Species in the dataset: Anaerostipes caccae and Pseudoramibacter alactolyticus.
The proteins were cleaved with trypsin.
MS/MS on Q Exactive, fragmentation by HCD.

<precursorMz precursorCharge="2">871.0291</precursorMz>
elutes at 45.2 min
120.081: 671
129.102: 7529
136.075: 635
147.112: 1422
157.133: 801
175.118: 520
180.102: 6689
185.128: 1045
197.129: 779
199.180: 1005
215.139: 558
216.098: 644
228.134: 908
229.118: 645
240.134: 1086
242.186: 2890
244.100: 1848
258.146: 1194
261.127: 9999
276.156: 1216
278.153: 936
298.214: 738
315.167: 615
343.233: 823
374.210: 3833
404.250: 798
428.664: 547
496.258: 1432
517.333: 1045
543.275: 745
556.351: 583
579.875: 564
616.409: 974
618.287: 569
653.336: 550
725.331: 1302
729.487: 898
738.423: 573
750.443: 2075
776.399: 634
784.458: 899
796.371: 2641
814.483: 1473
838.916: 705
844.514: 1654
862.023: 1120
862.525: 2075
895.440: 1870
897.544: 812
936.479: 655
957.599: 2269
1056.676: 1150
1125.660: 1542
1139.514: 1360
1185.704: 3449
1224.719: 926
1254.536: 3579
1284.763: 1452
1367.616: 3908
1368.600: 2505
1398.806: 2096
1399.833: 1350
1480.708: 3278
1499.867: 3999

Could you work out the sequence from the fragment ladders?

The precursor sits at m/z 871.0291 with charge 2+, so the neutral mass is 1740.044 Da.

y series | from C-terminus | start H2O + H+ (19.018):
y1 147.112: +128.094 = K
y2 276.156: +129.044 = E
y3 404.250: +128.094 = K
y4 517.333: +113.083 = L/I
y5 616.409: +99.076 = V
y6 729.487: +113.078 = L/I
y7 844.514: +115.027 = D
y8 957.599: +113.085 = L/I
y9 1056.676: +99.077 = V
y10 1185.704: +129.028 = E
y11 1284.763: +99.059 = V
y12 1398.806: +114.043 = N
y13 1499.867: +101.061 = T
Spacing between the final y ion and MH+: 241.18 = a gap consistent with K + L/I

We read the b series from the N-terminus, starting from a proton (1.007):
b2 242.186: +241.179 = a gap consistent with K + L/I
b3 343.233: +101.047 = T
b5 556.351: +213.118 = a gap consistent with G + R, or N + V
b7 784.458: +228.107 = a gap consistent with D + L/I, or E + V, or M + P
b8 897.544: +113.086 = L/I
b10 1125.660: +228.116 = a gap consistent with D + L/I, or E + V
b11 1224.719: +99.059 = V

That gives [241.179]TNVEVLDLVLKEK; these steps do not settle the rest. L is written for L/I.

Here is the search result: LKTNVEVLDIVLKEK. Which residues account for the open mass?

241.179 = LK (calculated 241.179)
The peptide's calculated mass is 1740.040 Da.

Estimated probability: 99%
Annotated peaks:
129.102: y1-H2O
147.112: y1
242.186: b2
258.146: y2-H2O
276.156: y2
315.167: int. TNV
343.233: b3
404.250: y3
517.333: y4
556.351: b5
616.409: y5
729.487: y6
750.443: y13^2
784.458: b7
814.483: y14^2
844.514: y7
862.023: p-H2O^2
862.525: p-NH3^2
897.544: b8
957.599: y8
1056.676: y9
1125.660: b10
1185.704: y10
1224.719: b11
1284.763: y11
1398.806: y12
1499.867: y13
Likely also present: IM(+15.99)IIDDEVANDAFMK (2+, m/z 870.92): b2 261.127, y2 278.153, b3 374.210, y4 496.258, y6 725.331, y7 796.371, y8 895.440, y11 1254.536, y12 1367.616, y13 1480.708